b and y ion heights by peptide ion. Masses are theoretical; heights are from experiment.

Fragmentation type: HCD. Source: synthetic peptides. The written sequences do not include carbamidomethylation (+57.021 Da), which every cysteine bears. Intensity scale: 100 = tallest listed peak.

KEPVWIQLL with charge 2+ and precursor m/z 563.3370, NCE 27
<peaks>
132.102 | 25 = y1
245.186 | 50 = y2
258.145 | 9 = b2
320.676 | 6 = b5²⁺
373.245 | 12 = y3
377.218 | 23 = b6²⁺
441.248 | 18 = b7²⁺
454.266 | 22 = b4
486.329 | 4 = y4
497.790 | 8 = b8²⁺
640.345 | 68 = b5
672.408 | 3 = y5
753.429 | 48 = b6
868.529 | 5 = y7
881.488 | 100 = b7
994.572 | 25 = b8
</peaks>

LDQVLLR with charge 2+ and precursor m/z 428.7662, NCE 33
<peaks>
175.119 | 52 = y1
229.118 | 16 = b2
288.203 | 22 = y2
357.177 | 13 = b3
401.287 | 59 = y3
456.245 | 4 = b4
500.355 | 57 = y4
628.414 | 80 = y5
743.441 | 100 = y6
</peaks>

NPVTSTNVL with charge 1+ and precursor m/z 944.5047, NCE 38
<peaks>
212.103 | 58 = b2
231.170 | 4 = y2
311.171 | 100 = b3
412.219 | 24 = b4
600.299 | 6 = b6
714.342 | 1 = b7
</peaks>